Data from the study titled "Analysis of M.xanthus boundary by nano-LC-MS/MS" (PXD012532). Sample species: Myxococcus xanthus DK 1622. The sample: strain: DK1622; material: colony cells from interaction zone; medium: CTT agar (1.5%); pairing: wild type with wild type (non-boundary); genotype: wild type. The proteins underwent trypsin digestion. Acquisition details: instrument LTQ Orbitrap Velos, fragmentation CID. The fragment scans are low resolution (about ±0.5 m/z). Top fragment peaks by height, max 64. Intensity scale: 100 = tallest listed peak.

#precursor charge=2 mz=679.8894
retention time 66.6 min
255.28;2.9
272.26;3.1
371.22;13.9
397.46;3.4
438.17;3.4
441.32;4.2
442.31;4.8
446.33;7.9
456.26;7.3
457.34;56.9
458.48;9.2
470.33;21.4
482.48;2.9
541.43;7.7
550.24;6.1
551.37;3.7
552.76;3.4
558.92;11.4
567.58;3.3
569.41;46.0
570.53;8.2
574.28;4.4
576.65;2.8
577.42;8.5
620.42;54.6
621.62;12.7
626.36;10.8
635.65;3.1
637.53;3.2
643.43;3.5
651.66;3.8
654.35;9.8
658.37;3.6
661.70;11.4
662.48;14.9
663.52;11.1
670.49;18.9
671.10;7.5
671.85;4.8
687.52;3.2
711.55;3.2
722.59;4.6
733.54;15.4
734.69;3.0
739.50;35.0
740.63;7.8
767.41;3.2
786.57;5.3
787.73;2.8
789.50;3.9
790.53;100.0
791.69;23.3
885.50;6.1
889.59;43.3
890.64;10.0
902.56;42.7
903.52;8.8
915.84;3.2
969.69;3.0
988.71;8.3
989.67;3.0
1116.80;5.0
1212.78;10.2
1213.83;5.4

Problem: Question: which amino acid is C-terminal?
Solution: K, that is, lysine.

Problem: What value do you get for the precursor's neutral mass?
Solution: 1357.764 Da, obtained as 2 × (m/z − 1.00728).

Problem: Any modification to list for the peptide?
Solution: None.

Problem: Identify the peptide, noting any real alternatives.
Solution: IEQVVGLYPNVK
Probability: 99%

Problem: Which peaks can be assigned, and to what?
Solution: {"457.34": "y4", "620.42": "y5", "733.54": "y6", "790.53": "y7", "889.59": "y8", "988.71": "y9", "1116.80": "y10", "558.92": "y10^2", "371.22": "b3", "470.33": "b4", "569.41": "b5", "626.36": "b6", "739.50": "b7", "902.56": "b8", "1212.78": "b11", "722.59": "b7-NH3", "885.50": "b8-NH3", "442.31": "a4", "541.43": "a5", "711.55": "a7", "671.10": "precursor-H2O^2", "458.48": "y4 M+1", "570.53": "b5 M+1", "621.62": "y5 M+1", "734.69": "y6 M+1", "740.63": "b7 M+1", "791.69": "y7 M+1", "890.64": "y8 M+1", "903.52": "b8 M+1", "989.67": "y9 M+1", "1213.83": "b11 M+1"}

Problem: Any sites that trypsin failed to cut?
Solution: Missed sites: 0.

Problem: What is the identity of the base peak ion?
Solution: m/z 790.53 is y7: the last 7 residues (GLYPNVK), charge 1+.